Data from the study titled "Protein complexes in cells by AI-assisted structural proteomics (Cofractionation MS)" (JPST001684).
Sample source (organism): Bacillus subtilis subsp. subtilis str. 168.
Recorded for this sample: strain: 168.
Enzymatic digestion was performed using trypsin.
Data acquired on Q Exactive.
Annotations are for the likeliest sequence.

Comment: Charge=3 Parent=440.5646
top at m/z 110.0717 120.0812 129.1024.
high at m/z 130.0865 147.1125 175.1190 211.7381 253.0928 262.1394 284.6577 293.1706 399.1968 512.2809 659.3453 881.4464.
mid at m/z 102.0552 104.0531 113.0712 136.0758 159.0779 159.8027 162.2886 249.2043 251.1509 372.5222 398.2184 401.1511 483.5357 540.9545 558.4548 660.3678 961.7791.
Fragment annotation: 147.1125 -> y1 +K, 262.1394 -> y2 +D, 399.1968 -> y3 +H, 512.2809 -> y4 +L, 659.3453 -> y5 +F, 129.1024 -> b2++ +KK, 130.0865 -> y1-NH3, 251.1509 -> int(LH), 253.0928 -> int(HD), 398.2184 -> int(FLH), 102.0552 -> immonium E, 104.0531 -> immonium M, 110.0717 -> immonium H, 120.0812 -> immonium F
Peptide call: KKESGMFLHDK [99%]
PTMs: none; Chemical formula: C58H94N16O17S; Precursor mass error: +1.2 ppm; Intensity explained: 65%; From protein: tRNA hydroxylation protein P2 (trhP2, O32035); Stretches of unproven order: E3-M6